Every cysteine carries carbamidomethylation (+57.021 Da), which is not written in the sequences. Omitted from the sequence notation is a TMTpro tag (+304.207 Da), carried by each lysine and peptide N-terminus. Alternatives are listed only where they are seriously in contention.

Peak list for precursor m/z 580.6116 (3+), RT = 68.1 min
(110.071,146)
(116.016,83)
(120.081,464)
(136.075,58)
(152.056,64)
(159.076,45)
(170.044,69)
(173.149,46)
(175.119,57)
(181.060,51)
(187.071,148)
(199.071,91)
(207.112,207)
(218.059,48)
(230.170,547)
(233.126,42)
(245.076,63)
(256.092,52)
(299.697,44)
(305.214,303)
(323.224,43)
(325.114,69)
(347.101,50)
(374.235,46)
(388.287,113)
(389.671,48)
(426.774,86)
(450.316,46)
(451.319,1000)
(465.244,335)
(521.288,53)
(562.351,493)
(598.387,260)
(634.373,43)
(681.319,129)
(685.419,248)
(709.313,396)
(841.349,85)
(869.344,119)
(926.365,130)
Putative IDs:
1. CDECGESFK - 0.99
Formula: C60[13C]14H116N14[15N]4O25S2
Monoisotopic mass: 1738.8152 Da
Cleavages seen: 7 of 8
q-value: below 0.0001
Organism: Homo sapiens
Neutral mass: 1738.813 Da
Order taken from the database: D2-E3
Fragment ions:
120.081	imm. F
159.076	GE-CO internal
187.071	GE internal
218.059	CG internal
245.076	DE internal
299.697	y2^2
305.214	whole tag
347.101	ECG internal
451.319	y1
465.244	b1
598.387	y2
681.319	a3
685.419	y3
709.313	b3
841.349	a4
869.344	b4
926.365	b5

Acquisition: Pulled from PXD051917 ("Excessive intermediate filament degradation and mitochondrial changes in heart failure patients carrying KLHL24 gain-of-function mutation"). The sample is from Homo sapiens. The enzyme used for digestion was trypsin. Data were collected with HCD fragmentation on Orbitrap Exploris 480.